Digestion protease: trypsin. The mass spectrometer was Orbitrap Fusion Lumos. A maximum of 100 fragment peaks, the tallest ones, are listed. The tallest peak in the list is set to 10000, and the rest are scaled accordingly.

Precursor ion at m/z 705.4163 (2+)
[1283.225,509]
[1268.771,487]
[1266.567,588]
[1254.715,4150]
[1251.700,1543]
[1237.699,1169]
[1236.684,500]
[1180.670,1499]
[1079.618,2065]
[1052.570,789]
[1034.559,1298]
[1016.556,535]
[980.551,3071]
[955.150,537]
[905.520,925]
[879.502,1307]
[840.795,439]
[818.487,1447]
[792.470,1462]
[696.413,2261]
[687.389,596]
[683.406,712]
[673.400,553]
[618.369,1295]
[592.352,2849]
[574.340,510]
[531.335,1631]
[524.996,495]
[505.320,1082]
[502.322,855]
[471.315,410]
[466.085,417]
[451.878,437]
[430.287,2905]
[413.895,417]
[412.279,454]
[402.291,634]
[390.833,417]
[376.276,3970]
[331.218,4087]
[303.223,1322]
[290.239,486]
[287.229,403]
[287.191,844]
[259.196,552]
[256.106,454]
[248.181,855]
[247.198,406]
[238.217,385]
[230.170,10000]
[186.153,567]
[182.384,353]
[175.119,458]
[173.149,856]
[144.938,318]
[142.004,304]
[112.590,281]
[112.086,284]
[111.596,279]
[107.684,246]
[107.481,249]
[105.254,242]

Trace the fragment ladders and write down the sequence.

Neutral precursor mass: 1408.818 Da, from m/z 705.4163 at charge 2+.

The y series goes from the C-terminus, and its starting value is water plus a proton (19.018):
y1 376.276: +357.258 = K(+229.16)
y2 505.320: +129.044 = E
y3 592.352: +87.032 = S
y5 792.470: +200.118 = possibly L/I + S, or T + V
y6 879.502: +87.032 = S
y7 980.551: +101.049 = T
y8 1079.618: +99.067 = V
Step from the last y ion to MH+: 330.21 = T with the terminal +229.16

Take a proton (1.007) as the start and read the b series from the N-terminus:
b1 331.218: +330.211 = T with the terminal +229.16
b2 430.287: +99.069 = V
b3 531.335: +101.048 = T
b4 618.369: +87.034 = S
b6 818.487: +200.118 = possibly L/I + S, or T + V
b7 905.520: +87.033 = S
b8 1034.559: +129.039 = E
End of the b ladder to MH+ - H2O: 357.26 = K(+229.16)

From these steps alone: (tmt)-TVTS{200.118}SEK(tmt).

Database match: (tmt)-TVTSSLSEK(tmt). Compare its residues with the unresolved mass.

SL accounts for the 200.118 gap (calc. 200.116).
The whole peptide comes to 1408.818 Da, against 1408.818 measured.

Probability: 99%
Labelled peaks: 230.170 [intact tag], 331.218 [b1], 376.276 [y1], 980.551 [y7], 430.287 [b2], 592.352 [y3], 696.413 [p-H2O(2+)], 1079.618 [y8], 531.335 [b3], 792.470 [y5], 818.487 [b6], 303.223 [a1], 879.502 [y6], 1034.559 [b8], 618.369 [b4], 505.320 [y2], 905.520 [b7], 402.291 [a2], 687.389 [b5-H2O], 1016.556 [b8-H2O], 574.340 [y3-H2O], 412.279 [b2-H2O]